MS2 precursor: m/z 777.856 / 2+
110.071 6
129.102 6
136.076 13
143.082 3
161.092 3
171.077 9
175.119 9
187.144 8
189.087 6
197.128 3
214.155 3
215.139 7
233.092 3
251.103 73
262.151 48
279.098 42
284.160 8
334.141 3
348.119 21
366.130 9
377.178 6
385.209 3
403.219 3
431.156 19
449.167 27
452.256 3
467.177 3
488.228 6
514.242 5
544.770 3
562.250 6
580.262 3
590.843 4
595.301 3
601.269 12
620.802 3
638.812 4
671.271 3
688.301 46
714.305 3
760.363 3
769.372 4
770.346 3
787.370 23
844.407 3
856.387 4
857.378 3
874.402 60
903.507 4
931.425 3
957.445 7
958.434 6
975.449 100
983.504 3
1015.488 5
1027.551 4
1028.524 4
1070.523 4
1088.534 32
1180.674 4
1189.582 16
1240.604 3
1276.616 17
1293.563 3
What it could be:
- DYSTLTSVSSHDSR (confidence 99%)
PTMs: none | Share of listed intensity explained: 86% | Backbone bonds with an ion: 12 of 13 | Protein: Integrin beta-4 (ITGB4, P16144) | Residues: 1509-1522 | Protein's organism: Homo sapiens | Measured neutral mass: 1553.697 Da
Fragment matches:
975.449 y9
251.103 a2
874.402 y8
262.151 y2
688.301 y6
279.098 b2
1088.534 y10
449.167 b4-H2O
787.370 y7
348.119 b3-H2O
1276.616 y12
1189.582 y11
136.076 Imm-Y
601.269 y5
171.077 ST-H2O internal
366.130 b3
175.119 y1
187.144 TL-CO internal
215.139 TL internal
957.445 y9-H2O
562.250 b5-H2O
377.178 y3
488.228 y9^2+
189.087 ST internal
110.071 Imm-H
514.242 y4
638.812 y12^2+
1070.523 y10-H2O
856.387 y8-H2O
161.092 ST-CO internal
580.262 b5
467.177 b4
197.128 TL-H2O internal
544.770 y10^2+
671.271 y6-NH3
857.378 y8-NH3
770.346 y7-NH3
403.219 STLT internal
1293.563 b12

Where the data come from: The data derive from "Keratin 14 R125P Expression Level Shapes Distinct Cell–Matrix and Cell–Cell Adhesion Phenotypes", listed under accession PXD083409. This one is from Homo sapiens. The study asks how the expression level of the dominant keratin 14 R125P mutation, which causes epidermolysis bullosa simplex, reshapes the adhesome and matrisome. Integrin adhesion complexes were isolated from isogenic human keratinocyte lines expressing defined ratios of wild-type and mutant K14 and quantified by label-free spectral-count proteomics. Sample details: material: integrin adhesion complexes from keratinocytes; time: 72 h culture; extract: DTBP-crosslinked integrin adhesion complex isolation, in-gel trypsin digestion. enzyme=trypsin. The mass spectrometer was Q Exactive HF.